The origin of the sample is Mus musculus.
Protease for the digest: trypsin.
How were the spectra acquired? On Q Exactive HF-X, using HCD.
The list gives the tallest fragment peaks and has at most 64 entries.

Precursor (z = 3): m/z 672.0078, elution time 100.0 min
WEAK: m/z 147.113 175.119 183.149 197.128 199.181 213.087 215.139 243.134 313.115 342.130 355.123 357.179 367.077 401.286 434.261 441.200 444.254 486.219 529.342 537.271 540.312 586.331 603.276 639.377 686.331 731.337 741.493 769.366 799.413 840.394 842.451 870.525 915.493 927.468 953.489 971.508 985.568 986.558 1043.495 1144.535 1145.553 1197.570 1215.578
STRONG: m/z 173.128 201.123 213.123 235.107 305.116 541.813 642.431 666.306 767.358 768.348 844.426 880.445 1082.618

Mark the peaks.
y1 +K at 147.113 | y4 +SSL at 434.261 | y5 +C at 537.271 | y6 +E at 666.306 | y7 +T at 767.358 | y8 +I at 880.445 | y9 +Y at 1043.495 | y10 +T at 1144.535 | y11 +A at 1215.578 | b2 +SL at 201.123 | b6 at 686.331 | b7 +L at 799.413 | b9 +AT at 971.508 | y11-H2O at 1197.570 | b9-H2O at 953.489 | a2 at 173.128 | QDL internal at 357.179 | LEQD internal at 486.219

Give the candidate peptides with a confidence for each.
SLLEQDLATYITECSSLK
Assignment confidence: near certain, 99%
Likely also present: DFPDEVLQLIR, charge 2, m/z 672.86; its peaks: y1 at 175.119 | y3 at 401.286 | y4 at 529.342 | y5 at 642.431 | y6 at 741.493 | y8 at 985.568 | y9 at 1082.618